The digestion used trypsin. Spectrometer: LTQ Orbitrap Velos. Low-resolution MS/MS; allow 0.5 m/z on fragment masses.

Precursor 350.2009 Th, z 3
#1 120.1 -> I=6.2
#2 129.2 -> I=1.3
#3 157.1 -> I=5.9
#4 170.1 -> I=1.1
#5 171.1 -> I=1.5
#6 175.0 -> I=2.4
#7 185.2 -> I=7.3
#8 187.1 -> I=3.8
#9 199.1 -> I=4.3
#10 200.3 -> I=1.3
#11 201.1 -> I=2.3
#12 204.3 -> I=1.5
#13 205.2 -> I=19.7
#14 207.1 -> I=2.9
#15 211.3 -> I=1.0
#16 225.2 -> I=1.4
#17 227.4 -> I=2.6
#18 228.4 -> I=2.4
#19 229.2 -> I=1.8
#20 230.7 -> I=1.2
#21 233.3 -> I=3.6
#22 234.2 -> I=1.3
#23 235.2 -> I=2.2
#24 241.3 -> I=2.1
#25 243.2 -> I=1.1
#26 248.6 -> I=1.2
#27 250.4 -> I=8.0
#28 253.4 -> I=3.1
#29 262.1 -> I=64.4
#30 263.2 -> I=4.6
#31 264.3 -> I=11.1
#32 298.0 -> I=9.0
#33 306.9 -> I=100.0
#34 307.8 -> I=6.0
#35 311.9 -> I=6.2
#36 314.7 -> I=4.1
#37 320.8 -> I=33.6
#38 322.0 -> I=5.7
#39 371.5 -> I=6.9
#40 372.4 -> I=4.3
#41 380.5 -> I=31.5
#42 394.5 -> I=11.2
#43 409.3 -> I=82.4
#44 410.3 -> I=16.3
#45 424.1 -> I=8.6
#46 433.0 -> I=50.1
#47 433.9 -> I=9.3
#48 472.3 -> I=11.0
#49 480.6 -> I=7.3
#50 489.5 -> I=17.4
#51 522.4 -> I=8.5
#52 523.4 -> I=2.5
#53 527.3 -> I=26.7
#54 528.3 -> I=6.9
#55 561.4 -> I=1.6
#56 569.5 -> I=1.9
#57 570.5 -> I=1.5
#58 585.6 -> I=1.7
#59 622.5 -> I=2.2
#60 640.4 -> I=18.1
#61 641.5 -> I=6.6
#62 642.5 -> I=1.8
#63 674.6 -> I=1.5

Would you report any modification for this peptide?
No modifications to list.

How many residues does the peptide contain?
9 residues.

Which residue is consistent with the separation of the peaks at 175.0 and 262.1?
Observed 87.1, residue mass 87.0, matched to serine (S).

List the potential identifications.
ALRGELFSR
Confidence: very high

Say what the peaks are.
y1 175.0, y2 262.1, y3 409.3, y3^2 205.2, y4 522.4, y7^2 433.0, y8^2 489.5, b2 185.2, b5 527.3, b5^2 264.3, b6 640.4, b6^2 320.8, b7^2 394.5, immonium F 120.1, y3 isotope 410.3, y4 isotope 523.4, b5 isotope 528.3, b6 isotope 641.5